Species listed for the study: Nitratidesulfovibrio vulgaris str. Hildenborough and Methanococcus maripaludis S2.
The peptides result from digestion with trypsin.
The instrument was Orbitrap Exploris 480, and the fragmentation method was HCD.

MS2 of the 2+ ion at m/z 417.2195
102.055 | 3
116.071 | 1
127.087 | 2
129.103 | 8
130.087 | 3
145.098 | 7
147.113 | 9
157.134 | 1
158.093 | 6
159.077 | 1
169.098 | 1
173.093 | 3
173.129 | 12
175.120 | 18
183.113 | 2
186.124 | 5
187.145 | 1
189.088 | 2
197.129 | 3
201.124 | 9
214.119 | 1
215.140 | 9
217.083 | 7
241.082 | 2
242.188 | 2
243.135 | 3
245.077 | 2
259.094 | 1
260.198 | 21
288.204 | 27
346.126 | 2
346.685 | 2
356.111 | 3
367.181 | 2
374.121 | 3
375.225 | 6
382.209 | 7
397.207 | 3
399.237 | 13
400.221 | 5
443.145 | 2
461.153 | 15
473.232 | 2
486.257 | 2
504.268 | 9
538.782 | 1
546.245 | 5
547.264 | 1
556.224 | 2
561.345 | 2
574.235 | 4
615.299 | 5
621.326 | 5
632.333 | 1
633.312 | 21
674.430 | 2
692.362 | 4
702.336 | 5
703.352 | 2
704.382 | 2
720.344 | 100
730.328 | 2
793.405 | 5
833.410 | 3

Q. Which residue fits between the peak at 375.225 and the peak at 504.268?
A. It works out to 129.043, which fits glutamate (E) (residue mass 129.043).

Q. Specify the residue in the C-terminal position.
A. Lysine [K].

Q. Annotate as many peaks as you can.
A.
  147.11 y1 +K
  260.20 y2 +L
  375.23 y3 +D
  504.27 y4 +E
  633.31 y5 +E
  720.34 y6 +S
  201.12 b2 +IS
  574.24 b5 +EED
  129.10 y1-H2O
  130.09 y1-NH3
  242.19 y2-H2O
  486.26 y4-H2O
  615.30 y5-H2O
  702.34 y6-H2O
  183.11 b2-H2O
  556.22 b5-H2O
  173.13 a2
  546.25 a5
  189.09 internal-SE-CO
  217.08 internal-SE
  241.08 internal-EE-H2O
  245.08 internal-ED
  259.09 internal-EE
  346.13 internal-SEE
  356.11 internal-EED-H2O
  374.12 internal-EED
  461.15 internal-SEED
  102.06 imm E

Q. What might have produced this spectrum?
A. ISEEDLK
Confidence: near certain, 99%

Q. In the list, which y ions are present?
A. y1, y2, y3, y4, y5 and y6.

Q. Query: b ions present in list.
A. b2 and b5.

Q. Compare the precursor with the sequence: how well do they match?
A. m/z (calc) = 417.2162; error = +8.0 ppm.